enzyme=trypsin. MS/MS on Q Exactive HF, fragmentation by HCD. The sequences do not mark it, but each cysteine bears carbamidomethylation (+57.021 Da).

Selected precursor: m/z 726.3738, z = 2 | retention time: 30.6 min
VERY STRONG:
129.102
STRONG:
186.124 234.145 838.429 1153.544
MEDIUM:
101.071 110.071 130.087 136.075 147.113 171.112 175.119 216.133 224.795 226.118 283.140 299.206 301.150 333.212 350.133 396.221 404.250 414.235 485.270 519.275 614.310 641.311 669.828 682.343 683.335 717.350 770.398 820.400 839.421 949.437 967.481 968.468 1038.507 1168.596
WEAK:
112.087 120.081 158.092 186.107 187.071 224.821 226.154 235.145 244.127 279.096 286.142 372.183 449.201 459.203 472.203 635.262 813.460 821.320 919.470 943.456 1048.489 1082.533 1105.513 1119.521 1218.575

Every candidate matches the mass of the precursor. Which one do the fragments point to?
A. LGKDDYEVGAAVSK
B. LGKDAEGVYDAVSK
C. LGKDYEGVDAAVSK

(B)

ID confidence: 99%
Matched peaks:
y_1-H2O 129.102
y_1-NH3 130.087
immonium Y 136.075
y_1 147.113
b_2 171.112
internal-GK 186.124
internal-DA 187.071
y_2-H2O 216.133
y_2 234.145
y_2 13C 235.145
internal-KD 244.127
internal-YD 279.096
b_3 299.206
internal-GKD 301.150
y_3 333.212
internal-YDA 350.133
b_4-H2O 396.221
y_4 404.250
b_4 414.235
internal-EGVY 449.201
b_5 485.270
y_5 519.275
b_6 614.310
y_12++ 641.311
y_13++ 669.828
y_6 682.343
b_8 770.398
y_8 838.429
y_9 967.481
y_10 1038.507
b_10 1048.489
b_11 1119.521
y_11 1153.544